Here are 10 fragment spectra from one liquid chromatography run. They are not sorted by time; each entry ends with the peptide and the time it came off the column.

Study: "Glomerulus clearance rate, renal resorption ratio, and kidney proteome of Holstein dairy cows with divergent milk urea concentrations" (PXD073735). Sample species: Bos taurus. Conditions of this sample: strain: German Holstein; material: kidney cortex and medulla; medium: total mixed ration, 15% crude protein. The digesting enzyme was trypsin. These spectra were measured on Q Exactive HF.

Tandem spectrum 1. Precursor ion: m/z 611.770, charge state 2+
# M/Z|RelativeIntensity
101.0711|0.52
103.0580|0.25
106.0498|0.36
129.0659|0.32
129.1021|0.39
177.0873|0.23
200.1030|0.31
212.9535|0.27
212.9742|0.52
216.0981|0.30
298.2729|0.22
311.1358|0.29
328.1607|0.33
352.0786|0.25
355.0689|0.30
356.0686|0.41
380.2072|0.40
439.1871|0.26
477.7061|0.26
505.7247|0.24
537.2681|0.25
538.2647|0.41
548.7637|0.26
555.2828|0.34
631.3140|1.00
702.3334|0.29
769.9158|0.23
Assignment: QAQQVM(+15.99)EGTGAS
Reliability: 0.99
What each peak is:
| m/z | ion |
|---|---|
| 101.07 | a1 |
| 538.26 | b5-NH3 |
| 106.05 | y1 |
| 555.28 | b5 |
| 328.16 | b3 |
| 129.07 | GA internal |
| 200.10 | b2 |
| 216.10 | y3-H2O |
| 311.14 | b3-NH3 |
| 702.33 | b6 |
| 439.19 | b4-NH3 |
| 177.09 | y2 |
Elution time: 12.6 minutes

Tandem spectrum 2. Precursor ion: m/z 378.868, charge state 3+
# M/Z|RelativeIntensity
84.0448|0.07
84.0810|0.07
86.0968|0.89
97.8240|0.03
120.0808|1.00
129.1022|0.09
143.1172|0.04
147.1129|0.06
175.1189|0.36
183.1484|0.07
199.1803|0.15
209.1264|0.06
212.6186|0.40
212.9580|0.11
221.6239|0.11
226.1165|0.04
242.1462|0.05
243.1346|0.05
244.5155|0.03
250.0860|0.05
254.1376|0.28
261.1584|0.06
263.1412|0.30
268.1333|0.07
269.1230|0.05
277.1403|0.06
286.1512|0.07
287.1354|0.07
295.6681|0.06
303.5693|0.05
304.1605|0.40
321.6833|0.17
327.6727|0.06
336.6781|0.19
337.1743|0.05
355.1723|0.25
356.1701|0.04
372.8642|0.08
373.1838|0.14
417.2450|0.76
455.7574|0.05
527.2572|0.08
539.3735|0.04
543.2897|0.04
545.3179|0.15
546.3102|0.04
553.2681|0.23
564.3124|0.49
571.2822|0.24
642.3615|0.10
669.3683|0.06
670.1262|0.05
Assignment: ERSPTFLER
Reliability: 0.99
What each peak is:
| m/z | ion |
|---|---|
| 120.08 | immonium F |
| 86.10 | immonium L/I |
| 417.25 | y3 |
| 564.31 | y4 |
| 304.16 | y2 |
| 175.12 | y1 |
| 355.17 | b3-H2O |
| 571.28 | b5 |
| 553.27 | b5-H2O |
| 373.18 | b3 |
| 372.86 | p-H2O+++ |
| 84.04 | immonium E-H2O |
| 287.14 | y2-NH3 |
| 286.15 | b2 |
| 209.13 | y3++ |
| 277.14 | b5-H2O++ |
| 261.16 | FL internal |
| 243.13 | LE internal |
| 269.12 | b2-NH3 |
| 543.29 | a5 |
Elution time: 27.9 minutes

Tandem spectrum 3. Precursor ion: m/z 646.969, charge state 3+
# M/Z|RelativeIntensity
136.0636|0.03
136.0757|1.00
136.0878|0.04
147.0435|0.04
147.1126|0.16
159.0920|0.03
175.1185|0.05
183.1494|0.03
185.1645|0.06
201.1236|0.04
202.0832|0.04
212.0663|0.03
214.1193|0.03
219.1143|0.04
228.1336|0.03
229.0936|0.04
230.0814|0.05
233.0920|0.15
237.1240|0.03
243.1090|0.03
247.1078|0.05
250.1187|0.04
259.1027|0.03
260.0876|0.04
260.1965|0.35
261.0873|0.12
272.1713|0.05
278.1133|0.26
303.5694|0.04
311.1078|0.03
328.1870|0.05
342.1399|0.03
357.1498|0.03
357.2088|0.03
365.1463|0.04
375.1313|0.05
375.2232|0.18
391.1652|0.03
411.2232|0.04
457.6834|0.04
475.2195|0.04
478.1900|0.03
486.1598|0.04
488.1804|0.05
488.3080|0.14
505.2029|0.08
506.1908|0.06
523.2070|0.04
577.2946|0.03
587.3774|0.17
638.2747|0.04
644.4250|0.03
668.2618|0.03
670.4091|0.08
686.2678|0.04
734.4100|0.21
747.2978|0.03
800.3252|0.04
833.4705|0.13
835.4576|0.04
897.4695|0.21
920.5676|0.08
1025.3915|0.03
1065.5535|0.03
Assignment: YNSGTYNNQYM(+15.99)VLDLK
Reliability: 0.99
What each peak is:
| m/z | ion |
|---|---|
| 136.08 | immonium Y |
| 260.20 | y2 |
| 278.11 | b2 |
| 734.41 | y6 |
| 897.47 | y7 |
| 375.22 | y3 |
| 587.38 | y5 |
| 147.11 | y1 |
| 488.31 | y4 |
| 833.47 | y7-CH4SO |
| 261.09 | b2-NH3 |
| 670.41 | y6-CH4SO |
| 505.20 | b5-H2O |
| 506.19 | b5-NH3 |
| 328.19 | VLD internal |
| 250.12 | a2 |
| 475.22 | M(+15.99)VLD internal |
| 229.09 | NN internal |
| 365.15 | b3 |
| 202.08 | NS internal |
| 523.21 | b5 |
| 800.33 | b7 |
| 686.27 | b6 |
| 259.10 | NSG internal |
| 311.11 | YM(+15.99) internal |
| 1025.39 | b9-NH3 |
| 668.26 | b6-H2O |
| 357.15 | NNQ internal |
| 357.21 | y3-H2O |
| 243.11 | NQ internal |
Elution time: 49.6 minutes

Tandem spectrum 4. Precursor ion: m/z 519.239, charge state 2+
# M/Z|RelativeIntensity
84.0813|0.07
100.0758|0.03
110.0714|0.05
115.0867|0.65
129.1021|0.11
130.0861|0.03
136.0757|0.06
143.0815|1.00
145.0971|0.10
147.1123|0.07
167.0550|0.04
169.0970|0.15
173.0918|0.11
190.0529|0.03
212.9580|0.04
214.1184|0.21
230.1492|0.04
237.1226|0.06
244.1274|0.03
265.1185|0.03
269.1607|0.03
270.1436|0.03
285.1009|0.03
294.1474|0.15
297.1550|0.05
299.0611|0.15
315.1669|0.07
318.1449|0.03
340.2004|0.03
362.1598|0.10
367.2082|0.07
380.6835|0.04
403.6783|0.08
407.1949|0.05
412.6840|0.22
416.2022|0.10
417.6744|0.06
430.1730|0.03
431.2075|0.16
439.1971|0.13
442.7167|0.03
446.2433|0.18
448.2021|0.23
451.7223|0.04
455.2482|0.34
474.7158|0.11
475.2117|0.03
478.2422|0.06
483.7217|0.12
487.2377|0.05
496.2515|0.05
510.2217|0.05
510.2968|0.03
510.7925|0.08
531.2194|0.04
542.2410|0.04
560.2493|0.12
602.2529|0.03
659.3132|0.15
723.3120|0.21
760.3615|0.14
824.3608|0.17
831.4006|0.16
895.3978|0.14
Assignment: AAATYEHM(+15.99)K
Reliability: 0.99
What each peak is:
| m/z | ion |
|---|---|
| 143.08 | b2 |
| 115.09 | a2 |
| 448.20 | y7++ |
| 412.68 | y6++ |
| 214.12 | b3 |
| 723.31 | y5 |
| 824.36 | y6 |
| 831.40 | y7-CH4SO |
| 431.21 | y3 |
| 659.31 | y5-CH4SO |
| 294.15 | y2 |
| 760.36 | y6-CH4SO |
| 895.40 | y7 |
| 439.20 | y7-H2O++ |
| 560.25 | y4 |
| 483.72 | y8++ |
| 474.72 | y8-H2O++ |
| 129.10 | y1-H2O |
| 173.09 | AT internal |
| 145.10 | AT-CO internal |
| 416.20 | y7-CH4SO++ |
| 362.16 | y5++ |
| 403.68 | y6-H2O++ |
| 84.08 | immonium K-NH3 |
| 367.21 | y3-CH4SO |
| 315.17 | b4 |
| 147.11 | y1 |
| 136.08 | immonium Y |
| 237.12 | TY-CO internal |
| 487.24 | p-CH4SO++ |
| 496.25 | y4-CH4SO |
| 110.07 | immonium H |
| 407.19 | AATY internal |
| 297.16 | b4-H2O |
| 542.24 | y4-H2O |
| 451.72 | y8-CH4SO++ |
| 380.68 | y6-CH4SO++ |
| 230.15 | y2-CH4SO |
| 531.22 | TYEH internal |
| 130.09 | y1-NH3 |
| 244.13 | AAT internal |
| 285.10 | HM(+15.99) internal |
| 430.17 | YEH internal |
| 265.12 | TY internal |
| 475.21 | y8-NH3++ |
Elution time: 8.1 minutes

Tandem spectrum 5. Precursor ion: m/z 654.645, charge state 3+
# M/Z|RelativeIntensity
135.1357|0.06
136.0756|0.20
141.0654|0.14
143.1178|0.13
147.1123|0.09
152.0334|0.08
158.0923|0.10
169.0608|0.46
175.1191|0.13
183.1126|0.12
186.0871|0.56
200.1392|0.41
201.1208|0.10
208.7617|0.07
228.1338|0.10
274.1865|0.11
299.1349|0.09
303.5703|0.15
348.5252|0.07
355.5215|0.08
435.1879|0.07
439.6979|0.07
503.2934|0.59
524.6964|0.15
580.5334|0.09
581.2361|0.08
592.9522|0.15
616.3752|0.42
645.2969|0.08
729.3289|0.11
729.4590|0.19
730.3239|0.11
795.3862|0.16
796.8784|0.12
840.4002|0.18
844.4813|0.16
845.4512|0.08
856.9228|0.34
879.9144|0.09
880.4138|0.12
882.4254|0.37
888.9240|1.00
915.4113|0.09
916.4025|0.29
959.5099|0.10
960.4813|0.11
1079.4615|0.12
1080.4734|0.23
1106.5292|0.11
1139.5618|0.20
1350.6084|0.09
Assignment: GQPSNKEDM(+15.99)DDLLSQLR
Reliability: 0.99
What each peak is:
| m/z | ion |
|---|---|
| 888.92 | y15++ |
| 503.29 | y4 |
| 186.09 | b2 |
| 169.06 | b2-NH3 |
| 616.38 | y5 |
| 856.92 | y15-CH4SO++ |
| 729.46 | y6 |
| 840.40 | y14++ |
| 844.48 | y7 |
| 592.95 | y15+++ |
| 175.12 | y1 |
| 880.41 | y15-NH3++ |
| 796.88 | y13++ |
| 183.11 | LS-H2O internal |
| 730.32 | b13++ |
| 1106.53 | y9 |
| 959.51 | y8 |
| 201.12 | LS internal |
| 158.09 | a2 |
| 879.91 | y15-H2O++ |
| 299.13 | PSN internal |
| 1350.61 | y11 |
Elution time: 46.2 minutes

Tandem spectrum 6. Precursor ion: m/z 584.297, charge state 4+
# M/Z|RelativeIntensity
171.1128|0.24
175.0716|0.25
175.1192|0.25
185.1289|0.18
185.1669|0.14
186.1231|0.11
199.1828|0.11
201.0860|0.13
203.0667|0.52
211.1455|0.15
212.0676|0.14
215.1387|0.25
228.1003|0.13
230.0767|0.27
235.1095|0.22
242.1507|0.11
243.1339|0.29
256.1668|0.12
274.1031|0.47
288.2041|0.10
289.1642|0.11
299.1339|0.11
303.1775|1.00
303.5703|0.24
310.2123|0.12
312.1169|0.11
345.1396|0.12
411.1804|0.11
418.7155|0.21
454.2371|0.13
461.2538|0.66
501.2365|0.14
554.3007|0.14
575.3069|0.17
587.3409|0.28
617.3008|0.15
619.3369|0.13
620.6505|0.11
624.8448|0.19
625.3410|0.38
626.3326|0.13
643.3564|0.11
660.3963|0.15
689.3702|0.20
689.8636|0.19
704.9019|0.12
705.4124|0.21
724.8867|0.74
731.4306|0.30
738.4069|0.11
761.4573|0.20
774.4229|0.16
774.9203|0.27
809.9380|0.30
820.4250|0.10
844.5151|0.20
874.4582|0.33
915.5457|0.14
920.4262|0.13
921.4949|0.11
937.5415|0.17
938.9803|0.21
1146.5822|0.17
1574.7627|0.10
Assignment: SDAALEEAVAEVLDHRPIDQR
Reliability: 0.99
What each peak is:
| m/z | ion |
|---|---|
| 303.18 | y2 |
| 724.89 | y12++ |
| 461.25 | y7++ |
| 203.07 | b2 |
| 274.10 | b3 |
| 874.46 | y15++ |
| 809.94 | y14++ |
| 243.13 | LE internal |
| 774.92 | y13++ isotope |
| 215.14 | LE-CO internal |
| 175.07 | a2 |
| 175.12 | y1 |
| 171.11 | AV internal |
| 938.98 | y16++ |
| 689.37 | y11++ |
| 624.84 | y10++ |
| 185.13 | AL internal |
| 575.31 | y9++ |
| 774.42 | y13++ |
| 211.15 | PI internal |
| 201.09 | EA internal |
| 345.14 | b4 |
| 256.17 | AAL internal |
| 242.15 | AVA internal |
| 921.49 | y7 |
Probable second peptide in the scan: DNLDKLHALASALLEK, charge 3, m/z 584.33; its peaks: b2 230.08, y6 660.40, y7 731.43, y8 844.52, y9 915.55
Elution time: 74.3 minutes

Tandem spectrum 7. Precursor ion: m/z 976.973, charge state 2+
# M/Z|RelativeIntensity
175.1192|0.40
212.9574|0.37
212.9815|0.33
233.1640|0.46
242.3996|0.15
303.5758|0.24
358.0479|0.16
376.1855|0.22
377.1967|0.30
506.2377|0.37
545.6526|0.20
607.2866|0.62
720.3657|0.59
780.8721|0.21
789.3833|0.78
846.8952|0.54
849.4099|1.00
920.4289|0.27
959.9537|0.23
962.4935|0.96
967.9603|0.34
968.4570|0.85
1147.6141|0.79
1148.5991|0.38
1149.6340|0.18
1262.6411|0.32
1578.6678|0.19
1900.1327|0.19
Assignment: LFDSNNDGKLELTEMAR
Reliability: 0.99
What each peak is:
| m/z | ion |
|---|---|
| 849.41 | y7 |
| 962.49 | y8 |
| 968.46 | p-NH3++ |
| 1147.61 | y10 |
| 789.38 | y14++ |
| 607.29 | y5 |
| 720.37 | y6 |
| 846.90 | y15++ |
| 233.16 | a2 |
| 175.12 | y1 |
| 506.24 | y4 |
| 967.96 | p-H2O++ |
| 1262.64 | y11 |
| 377.20 | y3 |
| 920.43 | y16++ |
| 376.19 | b3 |
| 780.87 | y14-NH3++ |
Elution time: 56.6 minutes

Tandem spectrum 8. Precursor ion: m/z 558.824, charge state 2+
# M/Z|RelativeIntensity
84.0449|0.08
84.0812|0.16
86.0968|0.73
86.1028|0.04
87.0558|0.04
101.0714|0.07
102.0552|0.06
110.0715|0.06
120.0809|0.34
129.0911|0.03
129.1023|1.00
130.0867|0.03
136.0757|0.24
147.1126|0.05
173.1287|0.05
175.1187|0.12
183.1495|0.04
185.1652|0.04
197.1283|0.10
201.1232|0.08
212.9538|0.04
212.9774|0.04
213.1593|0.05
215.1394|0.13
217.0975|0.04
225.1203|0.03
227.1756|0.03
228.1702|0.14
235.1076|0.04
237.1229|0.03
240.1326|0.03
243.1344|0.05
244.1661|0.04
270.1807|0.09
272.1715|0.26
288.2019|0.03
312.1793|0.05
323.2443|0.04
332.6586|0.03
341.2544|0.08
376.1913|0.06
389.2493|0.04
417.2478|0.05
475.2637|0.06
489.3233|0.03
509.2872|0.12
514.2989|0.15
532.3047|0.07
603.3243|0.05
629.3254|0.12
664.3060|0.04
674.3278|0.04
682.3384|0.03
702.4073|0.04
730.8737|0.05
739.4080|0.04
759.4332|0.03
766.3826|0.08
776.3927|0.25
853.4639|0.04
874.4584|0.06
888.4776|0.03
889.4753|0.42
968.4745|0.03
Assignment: VKLFDIEPR
Reliability: 0.99
What each peak is:
| m/z | ion |
|---|---|
| 86.10 | immonium L/I |
| 889.48 | y7 |
| 120.08 | immonium F |
| 272.17 | y2 |
| 776.39 | y6 |
| 84.08 | immonium K-NH3 |
| 514.30 | y4 |
| 228.17 | b2 |
| 215.14 | IE-CO internal |
| 509.29 | y8++ |
| 175.12 | y1 |
| 629.33 | y5 |
| 341.25 | b3 |
| 84.04 | immonium E-H2O |
| 102.06 | immonium E |
| 243.13 | IE internal |
| 323.24 | b3-H2O |
Elution time: 49.8 minutes

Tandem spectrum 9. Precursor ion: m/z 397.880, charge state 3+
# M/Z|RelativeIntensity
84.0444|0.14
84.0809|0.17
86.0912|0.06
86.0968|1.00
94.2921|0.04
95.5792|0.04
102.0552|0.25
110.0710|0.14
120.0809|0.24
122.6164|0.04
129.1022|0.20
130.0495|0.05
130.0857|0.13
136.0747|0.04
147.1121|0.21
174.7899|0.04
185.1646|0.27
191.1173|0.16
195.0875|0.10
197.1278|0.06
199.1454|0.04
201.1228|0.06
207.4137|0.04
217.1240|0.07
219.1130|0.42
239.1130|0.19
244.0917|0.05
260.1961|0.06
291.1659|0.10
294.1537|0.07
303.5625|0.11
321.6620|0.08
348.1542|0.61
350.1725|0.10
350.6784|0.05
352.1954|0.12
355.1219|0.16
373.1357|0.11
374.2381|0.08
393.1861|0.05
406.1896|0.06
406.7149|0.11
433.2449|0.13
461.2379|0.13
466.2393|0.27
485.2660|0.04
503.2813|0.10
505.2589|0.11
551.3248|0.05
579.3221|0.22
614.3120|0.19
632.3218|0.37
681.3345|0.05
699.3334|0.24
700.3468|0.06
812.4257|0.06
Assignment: FAEIVEENLK
Reliability: 0.99
What each peak is:
| m/z | ion |
|---|---|
| 86.10 | immonium L/I |
| 348.15 | b3 |
| 219.11 | b2 |
| 632.32 | y5 |
| 102.06 | immonium E |
| 120.08 | immonium F |
| 147.11 | y1 |
| 129.10 | y1-H2O |
| 614.31 | y5-H2O |
| 84.08 | immonium K-NH3 |
| 191.12 | a2 |
| 355.12 | EEN-H2O internal |
| 84.04 | immonium E-H2O |
| 433.24 | a4 |
| 461.24 | b4 |
| 130.09 | y1-NH3 |
| 373.14 | EEN internal |
| 503.28 | y4 |
| 374.24 | y3 |
| 260.20 | y2 |
| 244.09 | EN internal |
| 485.27 | y4-H2O |
Elution time: 50.8 minutes

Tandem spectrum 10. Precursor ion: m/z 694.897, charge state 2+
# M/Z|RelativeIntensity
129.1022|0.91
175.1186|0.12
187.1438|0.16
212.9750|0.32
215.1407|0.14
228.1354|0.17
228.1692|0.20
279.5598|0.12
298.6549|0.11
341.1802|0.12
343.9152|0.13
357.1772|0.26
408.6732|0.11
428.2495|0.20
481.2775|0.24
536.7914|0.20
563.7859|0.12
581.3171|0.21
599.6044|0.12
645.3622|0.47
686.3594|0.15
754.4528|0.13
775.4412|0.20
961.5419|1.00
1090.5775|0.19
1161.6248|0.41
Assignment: VKAEPTKIEAFR
Reliability: 0.99
What each peak is:
| m/z | ion |
|---|---|
| 961.54 | y8 |
| 645.36 | y11++ |
| 1161.62 | y10 |
| 481.28 | y8++ |
| 581.32 | y10++ |
| 428.25 | b4 |
| 228.17 | b2 |
| 536.79 | y9-H2O++ |
| 1090.58 | y9 |
| 754.45 | b7 |
| 175.12 | y1 |
Elution time: 24.8 minutes